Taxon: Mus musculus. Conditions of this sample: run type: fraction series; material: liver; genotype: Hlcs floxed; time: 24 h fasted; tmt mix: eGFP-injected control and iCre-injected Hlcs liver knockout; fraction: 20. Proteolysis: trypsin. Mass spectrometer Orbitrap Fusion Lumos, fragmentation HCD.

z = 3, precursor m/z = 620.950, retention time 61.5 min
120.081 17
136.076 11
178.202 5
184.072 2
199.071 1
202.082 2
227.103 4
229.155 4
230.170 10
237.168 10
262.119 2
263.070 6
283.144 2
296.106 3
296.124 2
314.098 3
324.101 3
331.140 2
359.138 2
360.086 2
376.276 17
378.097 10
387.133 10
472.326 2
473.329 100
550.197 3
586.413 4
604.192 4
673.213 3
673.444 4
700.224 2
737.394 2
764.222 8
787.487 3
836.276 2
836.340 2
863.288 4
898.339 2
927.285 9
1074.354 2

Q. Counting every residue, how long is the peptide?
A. It contains 13 residues.

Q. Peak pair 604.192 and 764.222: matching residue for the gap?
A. The peaks are 160.030 apart, matching cysteine (C) with carbamidomethylation with residue mass 160.031.

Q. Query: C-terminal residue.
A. Lysine, K.

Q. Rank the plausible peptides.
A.
1) M[+15.9949]DDPEC[+57.0215]YFNSLPK[+229.1629] - confident

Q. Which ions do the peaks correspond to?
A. 376.28 is y1 +K[+229.1629], 473.33 is y2 +P, 237.17 is y2++, 586.41 is y3 +L, 673.44 is y4 +S, 787.49 is y5 +N, 263.07 is b2 +M[+15.9949]D, 378.10 is b3 +D, 604.19 is b5 +PE, 764.22 is b6 +C[+57.0215], 927.29 is b7 +Y, 1074.35 is b8 +F, 199.07 is b2-CH4SO, 314.10 is b3-CH4SO, 360.09 is b3-H2O, 700.22 is b6-CH4SO, 863.29 is b7-CH4SO, 184.07 is internal NS-H2O, 202.08 is internal NS, 227.10 is internal PE, 262.12 is internal FN, 296.11 is internal C[+57.0215]Y-CO, 324.10 is internal C[+57.0215]Y, 387.13 is internal PEC[+57.0215], 550.20 is internal PEC[+57.0215]Y, 120.08 is imm. F, 136.08 is imm. Y, 230.17 is intact tag

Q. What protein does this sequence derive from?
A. Kynurenine--oxoglutarate transaminase 3 (Kyat3, Q71RI9), residues 333 to 345.

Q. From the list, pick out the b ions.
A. b2, b3, b5, b6, b7 and b8.